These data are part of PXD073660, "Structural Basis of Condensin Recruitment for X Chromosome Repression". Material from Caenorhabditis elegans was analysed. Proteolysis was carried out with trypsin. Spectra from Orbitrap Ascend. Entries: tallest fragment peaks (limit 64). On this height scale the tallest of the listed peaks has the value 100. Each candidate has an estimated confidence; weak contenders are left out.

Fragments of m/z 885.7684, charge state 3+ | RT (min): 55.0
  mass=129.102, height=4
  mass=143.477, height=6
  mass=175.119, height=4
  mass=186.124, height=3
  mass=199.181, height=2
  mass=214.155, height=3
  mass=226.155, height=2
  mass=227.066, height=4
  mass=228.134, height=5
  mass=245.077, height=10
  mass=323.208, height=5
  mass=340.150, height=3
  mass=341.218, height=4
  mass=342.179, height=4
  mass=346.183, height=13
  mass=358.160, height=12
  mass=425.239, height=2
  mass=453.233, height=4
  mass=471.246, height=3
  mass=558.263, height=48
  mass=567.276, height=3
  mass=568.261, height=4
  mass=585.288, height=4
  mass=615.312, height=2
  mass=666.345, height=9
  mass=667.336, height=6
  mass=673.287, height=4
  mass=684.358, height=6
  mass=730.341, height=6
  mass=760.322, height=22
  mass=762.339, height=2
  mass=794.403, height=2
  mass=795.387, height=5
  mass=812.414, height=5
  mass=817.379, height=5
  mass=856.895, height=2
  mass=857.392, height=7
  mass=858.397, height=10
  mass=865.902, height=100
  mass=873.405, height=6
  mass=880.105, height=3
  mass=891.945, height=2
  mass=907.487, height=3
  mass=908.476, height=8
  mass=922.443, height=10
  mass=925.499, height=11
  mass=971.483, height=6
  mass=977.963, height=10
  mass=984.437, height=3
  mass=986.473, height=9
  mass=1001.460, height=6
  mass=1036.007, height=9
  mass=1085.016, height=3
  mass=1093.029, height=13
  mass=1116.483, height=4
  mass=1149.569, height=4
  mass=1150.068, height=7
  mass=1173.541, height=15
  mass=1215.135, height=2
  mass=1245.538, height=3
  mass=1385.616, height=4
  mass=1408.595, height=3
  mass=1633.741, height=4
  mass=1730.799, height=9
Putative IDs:
- EDLLNVQIPPKYEDQISDPDGNR (0.99)
Calculated mass: 2654.2824 Da
Explained intensity: 87%
Backbone bonds with an ion: 18 of 22
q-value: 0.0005
Observed mass: 2654.283 Da
Stretches of unproven order: E1-D2, P10-K11, P19-D20, G21-N22
What each peak is:
- 175.119: y1
- 226.155: int PK
- 227.066: b2-H2O
- 228.134: int LN
- 245.077: b2
- 323.208: int PPK
- 340.150: b3-H2O
- 341.218: int LLN
- 342.179: int NVQ
- 346.183: y3
- 358.160: b3
- 453.233: b4-H2O
- 471.246: b4
- 558.263: y5
- 567.276: b5-H2O
- 568.261: b5-NH3
- 585.288: b5
- 615.312: int PPKYE
- 666.345: b6-H2O
- 667.336: b6-NH3
- 673.287: y6
- 684.358: b6
- 730.341: int PPKYED
- 760.322: y7
- 794.403: b7-H2O
- 795.387: b7-NH3
- 812.414: b7
- 817.379: y14²⁺
- 856.895: y15-H2O²⁺
- 857.392: y15-NH3²⁺
- 865.902: y15²⁺
- 873.405: y8
- 891.945: b15²⁺
- 907.487: b8-H2O
- 908.476: b8-NH3
- 922.443: y16²⁺
- 925.499: b8
- 977.963: y17-NH3²⁺
- 984.437: y9-NH3
- 986.473: y17²⁺
- 1001.460: y9
- 1036.007: y18²⁺
- 1093.029: y19²⁺
- 1116.483: y10
- 1149.569: y20²⁺
- 1150.068: y20²⁺ M+1
- 1245.538: y11
- 1408.595: y12
- 1633.741: y14
- 1730.799: y15